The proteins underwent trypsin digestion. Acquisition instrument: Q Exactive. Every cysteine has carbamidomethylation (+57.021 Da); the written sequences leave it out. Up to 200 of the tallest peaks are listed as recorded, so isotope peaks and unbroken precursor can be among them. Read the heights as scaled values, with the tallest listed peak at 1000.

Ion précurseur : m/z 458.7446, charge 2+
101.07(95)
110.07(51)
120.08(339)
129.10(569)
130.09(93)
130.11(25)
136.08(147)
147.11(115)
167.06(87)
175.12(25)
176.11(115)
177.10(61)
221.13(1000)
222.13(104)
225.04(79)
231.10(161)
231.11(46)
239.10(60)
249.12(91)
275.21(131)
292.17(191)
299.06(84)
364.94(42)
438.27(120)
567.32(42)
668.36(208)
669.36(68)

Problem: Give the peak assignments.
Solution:
221.13: a2
129.10: y1-H2O
120.08: Imm-F
668.36: y5
292.17: int YK
231.10: int TE
136.08: Imm-Y
275.21: y2
438.27: y3
147.11: y1
222.13: a2 13C
130.09: y1-NH3
249.12: b2
669.36: y5 13C
231.11: b2-H2O
567.32: y4
130.11: y1-H2O 13C

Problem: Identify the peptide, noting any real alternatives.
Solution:
#1 TFTEYKK, confident

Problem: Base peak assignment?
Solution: The signal at m/z 221.13 corresponds to a2, namely the first 2 residues (TF), charge 1+, minus CO.

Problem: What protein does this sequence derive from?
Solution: Vitamin D-binding protein (GC, Q3MHN5, Bos taurus), residues 413 to 419 (not unique: other genes encoding it, 1).

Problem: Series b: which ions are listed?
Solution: b2.